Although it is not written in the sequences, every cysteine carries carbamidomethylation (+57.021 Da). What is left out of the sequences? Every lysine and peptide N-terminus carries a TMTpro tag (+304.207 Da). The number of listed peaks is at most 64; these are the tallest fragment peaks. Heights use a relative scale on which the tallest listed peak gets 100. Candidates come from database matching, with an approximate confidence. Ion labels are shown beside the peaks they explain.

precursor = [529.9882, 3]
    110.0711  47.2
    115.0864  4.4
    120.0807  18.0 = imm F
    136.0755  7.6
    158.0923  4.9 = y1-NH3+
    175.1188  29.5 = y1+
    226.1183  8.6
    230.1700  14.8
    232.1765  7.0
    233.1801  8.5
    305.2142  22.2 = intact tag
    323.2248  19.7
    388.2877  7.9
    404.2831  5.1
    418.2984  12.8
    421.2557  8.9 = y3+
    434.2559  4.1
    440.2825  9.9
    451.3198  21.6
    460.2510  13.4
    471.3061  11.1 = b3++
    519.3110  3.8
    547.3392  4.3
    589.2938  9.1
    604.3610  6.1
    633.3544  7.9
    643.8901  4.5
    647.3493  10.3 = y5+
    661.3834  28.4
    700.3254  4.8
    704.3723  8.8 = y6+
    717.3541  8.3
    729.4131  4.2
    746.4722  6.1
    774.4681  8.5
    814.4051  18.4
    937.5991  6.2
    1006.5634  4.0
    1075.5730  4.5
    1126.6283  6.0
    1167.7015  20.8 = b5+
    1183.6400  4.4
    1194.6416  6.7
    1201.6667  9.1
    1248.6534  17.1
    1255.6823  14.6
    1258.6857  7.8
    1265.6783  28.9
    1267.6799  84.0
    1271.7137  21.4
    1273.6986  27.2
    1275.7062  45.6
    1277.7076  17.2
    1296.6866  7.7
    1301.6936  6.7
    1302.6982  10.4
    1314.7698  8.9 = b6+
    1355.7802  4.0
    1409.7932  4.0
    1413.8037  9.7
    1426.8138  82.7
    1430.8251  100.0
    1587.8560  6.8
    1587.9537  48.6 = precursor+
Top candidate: FKGPEFVR (good)
Mods: only the fixed ones
Molecular formula: C63[13C]14H120N14[15N]4O17
Calculated monoisotopic mass: 1586.9430 Da
Intensity explained: 19%
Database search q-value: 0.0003
Source protein: Arsenite-resistance protein 2 (Srrt, A0A8I6AM26)
Residues: 721-728
Taxon: Rattus norvegicus
Precursor neutral mass: 1586.943 Da

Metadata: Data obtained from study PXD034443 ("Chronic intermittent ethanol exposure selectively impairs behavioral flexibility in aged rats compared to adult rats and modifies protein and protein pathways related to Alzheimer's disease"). The sample was obtained from Rattus norvegicus. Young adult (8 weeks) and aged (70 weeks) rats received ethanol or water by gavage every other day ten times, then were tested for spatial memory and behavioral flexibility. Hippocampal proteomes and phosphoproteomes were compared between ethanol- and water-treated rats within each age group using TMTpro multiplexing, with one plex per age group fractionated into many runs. Recorded for this sample: material: hippocampus; time: aged (70 weeks old at start); tmt mix: ethanol gavage and water gavage rats; fraction: 18. The sample was digested using trypsin. Tandem mass spectra were obtained on Q Exactive HF.